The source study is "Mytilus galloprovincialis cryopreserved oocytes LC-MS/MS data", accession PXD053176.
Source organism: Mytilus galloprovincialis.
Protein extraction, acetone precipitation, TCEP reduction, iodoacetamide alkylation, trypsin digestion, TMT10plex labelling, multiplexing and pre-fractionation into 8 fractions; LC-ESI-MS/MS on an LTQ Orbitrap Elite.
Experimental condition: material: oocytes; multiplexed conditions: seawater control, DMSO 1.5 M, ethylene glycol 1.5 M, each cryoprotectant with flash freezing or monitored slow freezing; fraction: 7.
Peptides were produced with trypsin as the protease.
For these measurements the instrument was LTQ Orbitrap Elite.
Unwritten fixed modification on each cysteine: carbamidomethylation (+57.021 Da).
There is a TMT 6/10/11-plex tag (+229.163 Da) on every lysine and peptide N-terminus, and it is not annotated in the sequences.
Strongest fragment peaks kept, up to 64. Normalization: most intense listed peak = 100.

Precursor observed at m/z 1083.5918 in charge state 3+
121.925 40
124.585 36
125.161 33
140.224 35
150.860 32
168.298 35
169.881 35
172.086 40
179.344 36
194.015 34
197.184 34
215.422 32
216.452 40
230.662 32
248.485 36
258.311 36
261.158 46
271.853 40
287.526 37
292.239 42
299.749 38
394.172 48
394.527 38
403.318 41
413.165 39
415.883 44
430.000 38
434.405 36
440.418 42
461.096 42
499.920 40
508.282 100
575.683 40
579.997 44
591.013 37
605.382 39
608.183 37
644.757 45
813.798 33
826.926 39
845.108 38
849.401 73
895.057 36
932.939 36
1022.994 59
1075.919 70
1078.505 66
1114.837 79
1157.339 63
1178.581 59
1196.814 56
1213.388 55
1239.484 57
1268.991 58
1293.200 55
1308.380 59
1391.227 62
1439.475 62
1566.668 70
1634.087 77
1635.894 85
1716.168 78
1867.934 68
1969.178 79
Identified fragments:
508.28  b2
605.38  y3
849.40  b5
1078.51  b7
What it could be:
1. FMPEDTQVILLSATMPVDVLDVTQK - 60%
Neutral mass: 3247.754 Da